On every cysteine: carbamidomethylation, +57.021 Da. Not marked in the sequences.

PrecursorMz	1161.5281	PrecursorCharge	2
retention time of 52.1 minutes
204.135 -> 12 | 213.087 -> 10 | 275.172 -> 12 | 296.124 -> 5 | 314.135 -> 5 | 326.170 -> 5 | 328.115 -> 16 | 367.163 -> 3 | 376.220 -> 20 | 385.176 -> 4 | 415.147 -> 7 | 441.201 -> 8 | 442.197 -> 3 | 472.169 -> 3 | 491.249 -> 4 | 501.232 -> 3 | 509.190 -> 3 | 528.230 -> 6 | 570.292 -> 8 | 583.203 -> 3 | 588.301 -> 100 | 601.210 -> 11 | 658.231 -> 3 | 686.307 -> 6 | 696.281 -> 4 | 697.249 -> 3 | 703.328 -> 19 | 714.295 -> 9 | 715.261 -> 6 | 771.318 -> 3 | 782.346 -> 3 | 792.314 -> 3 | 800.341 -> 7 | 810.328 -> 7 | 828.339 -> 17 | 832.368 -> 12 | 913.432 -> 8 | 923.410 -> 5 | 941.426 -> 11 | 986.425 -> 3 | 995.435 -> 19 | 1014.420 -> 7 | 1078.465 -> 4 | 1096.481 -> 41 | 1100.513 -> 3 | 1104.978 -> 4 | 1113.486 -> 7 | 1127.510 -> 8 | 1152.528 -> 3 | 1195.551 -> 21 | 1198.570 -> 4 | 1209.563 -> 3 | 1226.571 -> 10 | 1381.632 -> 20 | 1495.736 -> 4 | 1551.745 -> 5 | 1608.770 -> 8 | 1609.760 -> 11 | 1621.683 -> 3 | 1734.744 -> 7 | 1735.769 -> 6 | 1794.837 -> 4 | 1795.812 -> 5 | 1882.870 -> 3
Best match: LPDDSGEGGLWVTYEDPDTAGK
Probability correct: 99%
PTMs: none
Elemental formula: C101H148N24O39
Mass error: +3.5 ppm
Matched intensity: 88%
Cleavages seen: 18 of 21
Measured neutral mass: 2321.042 Da
Assignments: y6 588.301, y10 1096.481, y11 1195.551, y12 1381.632, y4 376.220, y7 703.328, y9 995.435, b9 828.339, int(PDD) 328.115, y8 832.368, y2 204.135, y3 275.172, int(PDDSGE) 601.210, b10 941.426, y15 iso1 1609.760, int(PD) 213.087, b12 1226.571, b7 714.295, y15 1608.770, y6-H2O 570.292, a10 913.432, b11 1127.510, b4 441.201, a9 800.341, int(PDDS) 415.147, b9-H2O 810.328, b16 1734.744, b5 528.230, y7-NH3 686.307, int(PDT-H2O) 296.124, int(PDT) 314.135, b10-H2O 923.410, b3 326.170, y14 1551.745, y21 2+ 1104.978, y10-H2O 1078.465, y5 491.249, b7-H2O 696.281, y17 1794.837, int(PDTA) 385.176, a12 1198.570, int(TYED) 509.190, int(PDDSG) 472.169, precursor-H2O 2+ 1152.528, b8 771.318, int(PDTAG) 442.197

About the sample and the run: The sample analysed here came from Galleria mellonella. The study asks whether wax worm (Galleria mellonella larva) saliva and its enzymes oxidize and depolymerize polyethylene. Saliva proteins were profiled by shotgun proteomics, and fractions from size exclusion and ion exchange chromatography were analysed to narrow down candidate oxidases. Recorded for this sample: material: saliva; time: larva; medium: beeswax. Proteolytic enzyme: trypsin. The instrument was Q Exactive HF.